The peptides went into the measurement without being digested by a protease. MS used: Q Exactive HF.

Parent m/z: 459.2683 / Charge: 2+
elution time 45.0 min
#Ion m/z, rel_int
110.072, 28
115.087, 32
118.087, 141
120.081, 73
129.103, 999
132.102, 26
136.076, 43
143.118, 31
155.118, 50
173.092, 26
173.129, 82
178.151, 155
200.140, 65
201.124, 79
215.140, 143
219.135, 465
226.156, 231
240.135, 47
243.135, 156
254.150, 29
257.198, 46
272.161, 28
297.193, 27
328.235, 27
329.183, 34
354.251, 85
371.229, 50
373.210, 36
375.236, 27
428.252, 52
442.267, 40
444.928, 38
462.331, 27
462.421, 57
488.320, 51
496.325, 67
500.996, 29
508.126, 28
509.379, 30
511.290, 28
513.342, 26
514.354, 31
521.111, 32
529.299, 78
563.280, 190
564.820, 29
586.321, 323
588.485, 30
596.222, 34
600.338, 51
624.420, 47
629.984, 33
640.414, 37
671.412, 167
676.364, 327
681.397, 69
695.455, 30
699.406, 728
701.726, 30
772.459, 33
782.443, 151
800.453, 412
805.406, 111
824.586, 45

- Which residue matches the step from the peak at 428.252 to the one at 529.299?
  Spacing 101.047 -> threonine (T), residue mass 101.048.

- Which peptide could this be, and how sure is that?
  KEAVTGITV, 0.99

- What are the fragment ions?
  118.087 y1, 201.124 y2-H2O, 219.135 y2, 240.135 b2-H2O, 254.150 internal-AVT-H2O, 272.161 internal-AVT, 329.183 b3, 371.229 y4-H2O, 373.210 internal-TGIT, 428.252 b4, 511.290 b5-H2O, 529.299 b5, 586.321 b6, 671.412 a7, 681.397 b7-H2O, 699.406 b7, 772.459 a8, 782.443 b8-H2O, 800.453 b8

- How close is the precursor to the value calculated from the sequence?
  That is an error of -1.0 ppm, since the calculated m/z is 459.2687.

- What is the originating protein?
  Protein FAN (NSMAF, Q92636), residues 630 to 638.

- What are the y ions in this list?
  y1 and y2.